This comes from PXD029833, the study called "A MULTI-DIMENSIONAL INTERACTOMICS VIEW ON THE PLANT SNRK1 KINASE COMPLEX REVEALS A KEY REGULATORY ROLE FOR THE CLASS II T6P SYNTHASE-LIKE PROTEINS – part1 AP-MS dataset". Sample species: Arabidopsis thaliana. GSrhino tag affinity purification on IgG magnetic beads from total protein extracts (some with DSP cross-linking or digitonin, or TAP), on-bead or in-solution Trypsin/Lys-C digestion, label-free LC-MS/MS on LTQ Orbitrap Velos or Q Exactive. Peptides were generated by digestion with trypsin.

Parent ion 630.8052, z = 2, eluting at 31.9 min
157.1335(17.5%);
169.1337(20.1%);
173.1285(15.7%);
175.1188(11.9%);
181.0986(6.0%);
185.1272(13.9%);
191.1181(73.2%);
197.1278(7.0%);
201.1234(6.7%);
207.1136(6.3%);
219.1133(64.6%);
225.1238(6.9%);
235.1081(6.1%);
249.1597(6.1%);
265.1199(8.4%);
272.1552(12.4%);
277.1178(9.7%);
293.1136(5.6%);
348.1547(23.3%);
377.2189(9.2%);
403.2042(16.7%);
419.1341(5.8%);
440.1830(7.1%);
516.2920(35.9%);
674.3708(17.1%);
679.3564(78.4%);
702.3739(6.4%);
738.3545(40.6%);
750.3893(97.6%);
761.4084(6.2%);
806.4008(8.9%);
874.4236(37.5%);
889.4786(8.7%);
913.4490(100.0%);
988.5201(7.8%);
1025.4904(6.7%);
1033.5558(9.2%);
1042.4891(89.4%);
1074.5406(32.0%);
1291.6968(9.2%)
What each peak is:
  175.12 y1 +R
  403.20 y3 +NN
  516.29 y4 +L
  679.36 y5 +Y
  750.39 y6 +A
  913.45 y7 +Y
  1042.49 y8 +E
  219.11 b2 +AF
  348.15 b3 +E
  191.12 a2
  207.11 internal-YA-CO
  235.11 internal-YA
  265.12 internal-EY-CO
  277.12 internal-FE
  293.11 internal-EY
  440.18 internal-FEY
Candidate peptides:
- AFEYAYLNNR (confidence 99%)
PTMs: none | Formula: C58H81N15O17 | Calculated mass: 1259.5935 Da | Explained intensity: 67% | Cleavages seen: 7 of 9 | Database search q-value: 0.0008 | Cleavage: one end was not made by the enzyme | Order taken from the database: A1-F2